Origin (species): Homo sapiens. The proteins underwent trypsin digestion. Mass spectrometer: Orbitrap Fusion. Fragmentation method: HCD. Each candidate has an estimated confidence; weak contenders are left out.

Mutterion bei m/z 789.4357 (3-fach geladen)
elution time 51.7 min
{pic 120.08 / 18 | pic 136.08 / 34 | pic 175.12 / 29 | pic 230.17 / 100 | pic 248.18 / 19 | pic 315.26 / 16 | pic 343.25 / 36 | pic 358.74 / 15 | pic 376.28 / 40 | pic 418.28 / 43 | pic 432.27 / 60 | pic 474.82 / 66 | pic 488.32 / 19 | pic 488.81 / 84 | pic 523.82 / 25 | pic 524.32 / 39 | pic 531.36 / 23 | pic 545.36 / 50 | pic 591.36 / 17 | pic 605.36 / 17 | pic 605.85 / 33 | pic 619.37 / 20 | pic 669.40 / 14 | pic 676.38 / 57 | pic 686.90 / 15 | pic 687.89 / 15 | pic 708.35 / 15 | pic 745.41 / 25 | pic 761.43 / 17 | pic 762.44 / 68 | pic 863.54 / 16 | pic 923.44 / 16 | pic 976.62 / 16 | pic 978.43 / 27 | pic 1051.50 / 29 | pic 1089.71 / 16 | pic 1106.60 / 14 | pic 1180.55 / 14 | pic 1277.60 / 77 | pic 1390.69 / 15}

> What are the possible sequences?
#1 [TMT6plex]-EK[TMT6plex]FILPEGASQGMTPFR (0.99)

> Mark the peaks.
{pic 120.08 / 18 immonium F | pic 136.08 / 34 unknown | pic 175.12 / 29 y1 | pic 230.17 / 100 intact tag | pic 248.18 / 19 unknown | pic 315.26 / 16 unknown | pic 343.25 / 36 unknown | pic 358.74 / 15 b2++ | pic 376.28 / 40 unknown | pic 418.28 / 43 unknown | pic 432.27 / 60 b3++ | pic 474.82 / 66 unknown | pic 488.32 / 19 unknown | pic 488.81 / 84 b4++ | pic 523.82 / 25 unknown | pic 524.32 / 39 unknown | pic 531.36 / 23 unknown | pic 545.36 / 50 b5++ | pic 591.36 / 17 unknown | pic 605.36 / 17 unknown | pic 605.85 / 33 unknown | pic 619.37 / 20 unknown | pic 669.40 / 14 unknown | pic 676.38 / 57 unknown | pic 686.90 / 15 unknown | pic 687.89 / 15 unknown | pic 708.35 / 15 y6 | pic 745.41 / 25 unknown | pic 761.43 / 17 unknown | pic 762.44 / 68 unknown | pic 863.54 / 16 b3 | pic 923.44 / 16 y8 | pic 976.62 / 16 b4 | pic 978.43 / 27 unknown | pic 1051.50 / 29 y10 | pic 1089.71 / 16 b5 | pic 1106.60 / 14 unknown | pic 1180.55 / 14 y11 | pic 1277.60 / 77 y12 | pic 1390.69 / 15 y13}

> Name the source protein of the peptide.
Microtubule-actin cross-linking factor 1, isoforms 6/7 (MACF1, O94854), residues 3327 to 3343.

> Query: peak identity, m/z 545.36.
The ion b5++ gives the peak at m/z 545.36; it corresponds to the first 5 residues (EKFIL), charge 2+.

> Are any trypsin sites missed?
Total missed: 1 (after K2).

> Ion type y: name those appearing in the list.
y1, y6, y8, y10, y11, y12 and y13.